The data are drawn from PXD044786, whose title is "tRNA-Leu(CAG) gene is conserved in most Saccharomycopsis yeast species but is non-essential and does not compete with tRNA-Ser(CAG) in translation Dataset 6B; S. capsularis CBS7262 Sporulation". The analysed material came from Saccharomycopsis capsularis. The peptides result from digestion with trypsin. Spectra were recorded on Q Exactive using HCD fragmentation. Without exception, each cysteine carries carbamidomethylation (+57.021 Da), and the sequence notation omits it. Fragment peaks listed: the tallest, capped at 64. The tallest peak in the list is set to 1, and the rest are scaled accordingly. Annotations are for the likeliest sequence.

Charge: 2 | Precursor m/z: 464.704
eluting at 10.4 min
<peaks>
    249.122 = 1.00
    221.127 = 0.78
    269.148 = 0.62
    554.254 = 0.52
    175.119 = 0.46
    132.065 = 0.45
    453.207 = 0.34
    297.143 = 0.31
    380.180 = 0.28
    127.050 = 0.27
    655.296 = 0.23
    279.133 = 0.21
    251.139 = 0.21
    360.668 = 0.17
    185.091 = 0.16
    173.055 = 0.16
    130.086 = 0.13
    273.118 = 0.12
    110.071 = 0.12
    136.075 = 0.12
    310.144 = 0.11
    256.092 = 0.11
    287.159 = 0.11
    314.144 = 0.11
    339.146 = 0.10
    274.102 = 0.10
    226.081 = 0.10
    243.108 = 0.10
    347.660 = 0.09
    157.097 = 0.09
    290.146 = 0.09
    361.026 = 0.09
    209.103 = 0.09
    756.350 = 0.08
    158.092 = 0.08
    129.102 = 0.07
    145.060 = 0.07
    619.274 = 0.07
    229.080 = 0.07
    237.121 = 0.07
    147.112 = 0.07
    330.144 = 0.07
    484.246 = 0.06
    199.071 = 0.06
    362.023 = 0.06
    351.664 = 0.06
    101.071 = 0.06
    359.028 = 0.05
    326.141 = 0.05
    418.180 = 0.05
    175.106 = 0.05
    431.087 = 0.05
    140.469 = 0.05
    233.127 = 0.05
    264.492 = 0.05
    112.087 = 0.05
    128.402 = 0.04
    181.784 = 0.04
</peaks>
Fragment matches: 554.254 -> y_4+, 175.119 -> y_1+, 453.207 -> y_3+, 655.296 -> y_5+, 173.055 -> b_2+, 273.118 -> y_2-NH3+, 136.075 -> imm Y, 256.092 -> b_3-H2O+, 274.102 -> b_3+, 290.146 -> y_2+, 756.350 -> y_6+, 158.092 -> y_1-NH3+, 145.060 -> a_2+, 112.087 -> imm R-NH3
Putative peptide: GDTTTYDR
Reliability: very strong
Molecular formula: C37H57N11O17; Share of listed intensity explained: 27%; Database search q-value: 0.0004; Protein match: GH16 domain-containing protein (DASC09_003720, A0AAV5QEK6); Observed mass: 927.393 Da